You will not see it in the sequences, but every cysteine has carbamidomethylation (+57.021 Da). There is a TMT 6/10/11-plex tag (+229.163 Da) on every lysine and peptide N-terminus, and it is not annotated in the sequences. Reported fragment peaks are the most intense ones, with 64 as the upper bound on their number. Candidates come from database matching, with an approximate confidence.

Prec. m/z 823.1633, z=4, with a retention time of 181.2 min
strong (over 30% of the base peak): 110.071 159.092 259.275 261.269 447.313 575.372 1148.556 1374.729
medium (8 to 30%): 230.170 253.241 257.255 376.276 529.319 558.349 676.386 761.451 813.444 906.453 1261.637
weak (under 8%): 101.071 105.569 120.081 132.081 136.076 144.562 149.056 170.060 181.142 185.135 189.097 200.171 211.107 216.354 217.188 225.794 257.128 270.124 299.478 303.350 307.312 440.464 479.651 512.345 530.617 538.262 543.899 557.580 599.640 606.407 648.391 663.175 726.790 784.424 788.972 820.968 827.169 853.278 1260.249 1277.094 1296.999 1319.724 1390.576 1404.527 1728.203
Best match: GLEFHYGDILHVTNASDDEWWQAK 90%
Molecular formula: C145[13C]8H219N35[15N]2O44
From protein: Disks large protein 1 (MGAL_10B041582, A0A8B6ENN7)
Protein positions: 468-491
Explained peaks:
immonium Q 101.071
immonium H 110.071
immonium F 120.081
immonium Y 136.076
immonium W 159.092
whole tag 230.170
y1+ 376.276
y2+ 447.313
b3+ 529.319
y3-NH3+ 558.349
y3+ 575.372
a4+ 648.391
b4+ 676.386
y4+ 761.451
b5+ 813.444
b8+ 1148.556
b9+ 1261.637
b10+ 1374.729

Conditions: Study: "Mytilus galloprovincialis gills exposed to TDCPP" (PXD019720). Species of origin: Mytilus galloprovincialis. Conditions of this sample: run type: fraction series; material: gills; mixed conditions: control, solvent control (acetone) and TDCPP 10 µg/L at 7 and 28 days; extract: high pH reversed-phase peptide fraction; fraction: fraction 6. The protein sample was treated with trypsin for digestion. MS instrument: LTQ Orbitrap Elite.